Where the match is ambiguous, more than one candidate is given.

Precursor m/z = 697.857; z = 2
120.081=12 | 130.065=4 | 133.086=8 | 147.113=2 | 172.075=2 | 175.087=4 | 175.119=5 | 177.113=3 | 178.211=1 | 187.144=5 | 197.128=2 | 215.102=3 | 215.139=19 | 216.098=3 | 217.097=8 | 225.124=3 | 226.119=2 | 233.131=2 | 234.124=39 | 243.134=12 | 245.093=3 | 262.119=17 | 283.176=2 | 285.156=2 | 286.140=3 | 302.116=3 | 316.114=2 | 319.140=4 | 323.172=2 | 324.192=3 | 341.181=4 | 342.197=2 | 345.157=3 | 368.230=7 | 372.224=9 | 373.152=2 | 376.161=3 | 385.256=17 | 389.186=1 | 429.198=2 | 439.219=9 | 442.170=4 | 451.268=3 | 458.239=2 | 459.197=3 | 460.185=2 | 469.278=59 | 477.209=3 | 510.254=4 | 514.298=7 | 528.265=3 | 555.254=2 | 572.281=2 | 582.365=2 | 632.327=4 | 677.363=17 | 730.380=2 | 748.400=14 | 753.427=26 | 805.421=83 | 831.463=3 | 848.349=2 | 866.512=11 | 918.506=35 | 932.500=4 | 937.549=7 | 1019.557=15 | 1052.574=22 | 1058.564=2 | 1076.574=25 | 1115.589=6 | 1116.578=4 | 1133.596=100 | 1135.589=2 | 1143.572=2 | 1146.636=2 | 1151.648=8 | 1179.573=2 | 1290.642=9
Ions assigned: Imm-F 120.081; y1+ 175.119; int TL-CO 187.144; int TL-H2O 197.128; int TL 215.139; int GGT 216.098; a2+ 234.124; b2-NH3+ 245.093; b2+ 262.119; b3-NH3+ 302.116; b3+ 319.140; y3-NH3+ 368.230; b4+ 376.161; y3+ 385.256; b5-H2O+ 459.197; b5-NH3+ 460.185; b5+ 477.209; y4+ 514.298; b6-H2O+ 572.281; y12-NH3++ 632.327; y5+ 677.363; y6+ 748.400; y7+ 805.421; y8+ 918.506; y9+ 1019.557; y10-H2O+ 1058.564; y10+ 1076.574; y11-H2O+ 1115.589; y11-NH3+ 1116.578; y11+ 1133.596
Sequence: NFGGTLGAYEPIR
How sure: 99%
Modified residues: none
Calculated mass: 1393.6990 Da
Backbone bonds with an ion: 10 of 12
Observed mass: 1393.699 Da
Residues the ladder does not order: N1-F2, P11-I12

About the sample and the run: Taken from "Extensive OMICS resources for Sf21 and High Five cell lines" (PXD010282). The study covers Spodoptera frugiperda and Trichoplusia ni. Sample conditions: strain: High Five; material: cells; extract: tryptic peptides, high pH reversed-phase prefractionated; method: MaxQuant Andromeda peak list, HCD FTMS. Proteins were digested with trypsin. Multiply charged fragments may be listed at their singly charged m/z, since the data were charge-deconvoluted.